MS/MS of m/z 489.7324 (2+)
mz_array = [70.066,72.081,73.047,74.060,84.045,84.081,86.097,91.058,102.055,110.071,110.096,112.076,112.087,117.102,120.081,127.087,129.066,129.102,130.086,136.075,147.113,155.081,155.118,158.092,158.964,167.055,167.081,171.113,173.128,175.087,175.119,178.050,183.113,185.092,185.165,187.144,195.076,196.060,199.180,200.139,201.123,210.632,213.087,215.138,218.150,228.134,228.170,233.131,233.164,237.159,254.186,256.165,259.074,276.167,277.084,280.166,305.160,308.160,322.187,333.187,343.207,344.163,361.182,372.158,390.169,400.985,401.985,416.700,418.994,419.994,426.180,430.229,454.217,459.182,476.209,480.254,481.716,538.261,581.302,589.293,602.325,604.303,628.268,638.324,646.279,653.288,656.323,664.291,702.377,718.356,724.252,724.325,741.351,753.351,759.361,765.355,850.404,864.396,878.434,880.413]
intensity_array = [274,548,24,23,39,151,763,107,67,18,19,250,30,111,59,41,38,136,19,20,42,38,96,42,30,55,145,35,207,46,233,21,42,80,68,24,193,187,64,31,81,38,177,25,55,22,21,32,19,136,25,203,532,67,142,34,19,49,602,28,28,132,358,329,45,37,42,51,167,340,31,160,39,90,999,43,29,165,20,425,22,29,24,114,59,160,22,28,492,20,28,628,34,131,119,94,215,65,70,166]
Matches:
1. EM(ox)LIN(deam)GER	secure, 99%
Molecular formula: C39H67N11O16S
Monoisotopic mass: 977.4488 Da
Precursor mass error: +1.5 ppm
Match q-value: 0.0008
Protein: DUF1616 domain-containing protein (NCAV_0610, A0A2K5AQ73)
Organism: Candidatus Nitrosocaldus
Order taken from the database: E1-M2, G6-E7
Fragment assignments: 175.12 (y1) | 361.18 (y3) | 476.21 (y4) | 589.29 (y5) | 702.38 (y6) | 277.08 (b2) | 390.17 (b3) | 158.09 (y1-NH3) | 459.18 (y4-NH3) | 416.70 (y7-NH3^2) | 213.09 (b2-CH4SO) | 259.07 (b2-H2O) | 372.16 (b3-H2O) | 102.06 (a1) | 84.05 (E-H2O immonium) | 86.10 (L/I immonium) | 112.09 (R-NH3 immonium)

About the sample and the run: Species of origin: Candidatus Nitrosocaldus cavascurensis. Sample details: material: cell membrane fraction; medium: freshwater medium with 1 mM ammonium chloride and 1 mM pyruvate; setting: bioreactor batch culture at 68 °C, pH 7.0; extract: n-dodecyl-beta-D-maltoside solubilized membrane proteins, blue-native PAGE gel bands. The protease used was trypsin. Spectra from Q Exactive HF. The peak lists were processed by MaxQuant, which moves fragments of known charge to their 1+ m/z.